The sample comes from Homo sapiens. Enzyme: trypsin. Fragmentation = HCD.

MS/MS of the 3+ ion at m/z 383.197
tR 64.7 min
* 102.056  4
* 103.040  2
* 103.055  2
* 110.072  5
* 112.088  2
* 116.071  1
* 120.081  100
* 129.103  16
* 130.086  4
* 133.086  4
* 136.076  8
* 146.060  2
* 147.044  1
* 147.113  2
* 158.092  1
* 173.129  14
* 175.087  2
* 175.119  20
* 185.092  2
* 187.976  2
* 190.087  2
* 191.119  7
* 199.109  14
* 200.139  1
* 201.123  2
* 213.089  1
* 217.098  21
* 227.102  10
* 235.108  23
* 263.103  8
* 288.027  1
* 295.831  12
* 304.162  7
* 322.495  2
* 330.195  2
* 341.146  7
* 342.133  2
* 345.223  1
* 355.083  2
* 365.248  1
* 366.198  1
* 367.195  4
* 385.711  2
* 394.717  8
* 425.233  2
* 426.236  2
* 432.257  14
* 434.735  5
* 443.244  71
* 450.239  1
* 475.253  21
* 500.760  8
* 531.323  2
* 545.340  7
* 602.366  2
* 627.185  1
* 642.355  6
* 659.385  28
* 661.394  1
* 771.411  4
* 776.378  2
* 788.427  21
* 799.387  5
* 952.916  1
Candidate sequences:
1. FDPENIKER 99%
Modified residues: none
Calculated mass: 1146.5669 Da
Intensity explained: 71%
Backbone bonds with an ion: 8 of 8
From protein: Cytochrome P450 4F2 (CYP4F2, P78329)
Organism: Homo sapiens
Observed mass: 1146.569 Da
Order taken from the database: none
Assignments:
* 102.056  4 immonium E
* 103.040  2 ?
* 103.055  2 ?
* 110.072  5 ?
* 112.088  2 immonium R-NH3
* 116.071  1 ?
* 120.081  100 immonium F
* 129.103  16 ?
* 130.086  4 ?
* 133.086  4 ?
* 136.076  8 ?
* 146.060  2 ?
* 147.044  1 ?
* 147.113  2 ?
* 158.092  1 y1-NH3
* 173.129  14 ?
* 175.087  2 ?
* 175.119  20 y1
* 185.092  2 DP-CO internal
* 187.976  2 ?
* 190.087  2 ?
* 191.119  7 ?
* 199.109  14 PE-CO internal
* 200.139  1 ?
* 201.123  2 ?
* 213.089  1 DP internal
* 217.098  21 ?
* 227.102  10 PE internal
* 235.108  23 a2
* 263.103  8 b2
* 288.027  1 ?
* 295.831  12 y7(3+)
* 304.162  7 y2
* 322.495  2 ?
* 330.195  2 y5(2+)
* 341.146  7 PEN internal
* 342.133  2 DPE internal
* 345.223  1 ?
* 355.083  2 ?
* 365.248  1 ?
* 366.198  1 ?
* 367.195  4 ?
* 385.711  2 y6-H2O(2+)
* 394.717  8 y6(2+)
* 425.233  2 ?
* 426.236  2 ?
* 432.257  14 y3
* 434.735  5 y7-NH3(2+)
* 443.244  71 y7(2+)
* 450.239  1 ?
* 475.253  21 ?
* 500.760  8 y8(2+)
* 531.323  2 ?
* 545.340  7 y4
* 602.366  2 ?
* 627.185  1 ?
* 642.355  6 y5-NH3
* 659.385  28 y5
* 661.394  1 ?
* 771.411  4 ?
* 776.378  2 ?
* 788.427  21 y6
* 799.387  5 ?
* 952.916  1 ?